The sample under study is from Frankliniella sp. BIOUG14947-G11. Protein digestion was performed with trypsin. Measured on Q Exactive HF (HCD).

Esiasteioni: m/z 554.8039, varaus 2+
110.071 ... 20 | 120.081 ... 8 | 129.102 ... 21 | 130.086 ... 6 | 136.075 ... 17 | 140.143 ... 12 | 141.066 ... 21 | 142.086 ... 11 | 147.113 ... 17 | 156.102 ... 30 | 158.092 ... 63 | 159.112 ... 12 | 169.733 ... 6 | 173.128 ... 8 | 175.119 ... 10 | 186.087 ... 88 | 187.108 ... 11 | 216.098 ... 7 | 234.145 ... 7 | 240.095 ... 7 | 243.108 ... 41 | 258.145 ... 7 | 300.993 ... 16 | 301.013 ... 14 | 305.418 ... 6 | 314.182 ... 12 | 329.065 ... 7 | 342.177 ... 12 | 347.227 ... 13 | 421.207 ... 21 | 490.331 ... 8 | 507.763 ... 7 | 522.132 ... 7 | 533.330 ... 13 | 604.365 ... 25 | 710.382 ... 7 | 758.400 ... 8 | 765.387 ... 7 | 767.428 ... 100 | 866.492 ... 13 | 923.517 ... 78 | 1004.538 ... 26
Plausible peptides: {"NAGVYAK(+58.01)LSK": 0.75, "something else": 0.25}
Neutral mass: 1107.593 Da
Marked peaks: {"767.43": "y6", "186.09": "b2", "923.52": "y8", "158.09": "a2", "243.11": "b3", "604.37": "y5", "129.10": "y1-H2O", "421.21": "internal YAK(+58.01)", "147.11": "y1", "136.08": "imm(Y)", "866.49": "y7", "347.23": "y3", "533.33": "y4", "314.18": "a4", "342.18": "b4", "258.15": "internal AK(+58.01)", "234.15": "y2", "130.09": "y1-NH3"}